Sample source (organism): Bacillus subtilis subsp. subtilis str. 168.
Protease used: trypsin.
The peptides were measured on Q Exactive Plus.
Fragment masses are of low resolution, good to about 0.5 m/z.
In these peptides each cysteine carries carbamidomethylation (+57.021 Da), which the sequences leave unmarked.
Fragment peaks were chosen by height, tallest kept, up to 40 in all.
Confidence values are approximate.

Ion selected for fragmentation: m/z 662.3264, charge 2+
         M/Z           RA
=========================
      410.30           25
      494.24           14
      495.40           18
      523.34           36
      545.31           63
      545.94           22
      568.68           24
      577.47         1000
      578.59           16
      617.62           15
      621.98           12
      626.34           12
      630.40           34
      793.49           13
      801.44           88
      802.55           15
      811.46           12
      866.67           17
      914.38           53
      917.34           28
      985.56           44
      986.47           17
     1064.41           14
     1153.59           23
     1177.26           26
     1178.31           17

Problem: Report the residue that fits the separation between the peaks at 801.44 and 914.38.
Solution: gap=112.94; residue=leucine or isoleucine (L/I); residue mass=113.08

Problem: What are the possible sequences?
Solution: GIPAALCM(+15.99)SM(+15.99)IK (secure)

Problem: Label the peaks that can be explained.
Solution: 494.24 [y(4)] | 801.44 [y(6) +CM(+15.99)] | 914.38 [y(7) +L] | 985.56 [y(8) +A] | 1153.59 [y(10) +PA] | 577.47 [y(10)^2+] | 410.30 [b(5)] | 523.34 [b(6) +L] | 917.34 [b(9) +CM(+15.99)S] | 1064.41 [b(10) +M(+15.99)] | 802.55 [y(6) isotope] | 986.47 [y(8) isotope]

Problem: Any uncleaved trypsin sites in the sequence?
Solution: Zero.

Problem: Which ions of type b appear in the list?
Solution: b5, b6, b9 and b10.

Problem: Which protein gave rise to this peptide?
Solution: Phosphoserine phosphatase RsbU (rsbU, P40399), residues 159 to 170.

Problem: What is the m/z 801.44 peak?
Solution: Ion: y(6). m/z: 801.44. Corresponds to the last 6 residues (CMSMIK), charge 1+.